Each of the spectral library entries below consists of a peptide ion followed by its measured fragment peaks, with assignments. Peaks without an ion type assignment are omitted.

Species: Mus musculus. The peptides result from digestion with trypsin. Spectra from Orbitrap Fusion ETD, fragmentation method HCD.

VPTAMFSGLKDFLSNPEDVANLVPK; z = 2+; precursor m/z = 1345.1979
244.165 : 1000 [y(2)]
975.973 : 347 [b(18)^2+ isotope]
500.255 : 278 [b(5)]
343.234 : 275 [y(3)]
1081.587 : 262 [y(10)]
342.131 : 234 [internal PED]
369.213 : 233 [b(4)]
401.186 : 225 [internal PTAM]
129.102 : 222 [y(1)-H2O]
904.457 : 213 [b(9)]
626.281 : 209 [internal PEDVAN]
1282.667 : 209 [y(12)]
647.324 : 199 [b(6)]
1147.582 : 184 [b(11)]
1295.659 : 182 [y(24)^2+]
739.369 : 176 [b(14)-NH3^2+]
975.472 : 172 [b(18)^2+]
1608.812 : 168 [b(15)]
641.402 : 152 [y(6)]
570.360 : 151 [y(5)]
226.154 : 151 [y(2)-H2O]
1196.633 : 148 [y(22)^2+]
147.112 : 145 [y(1)]
270.144 : 145 [internal PTA]
791.380 : 144 [b(8)]
734.357 : 133 [b(7)]
Certainty: near certain, 99%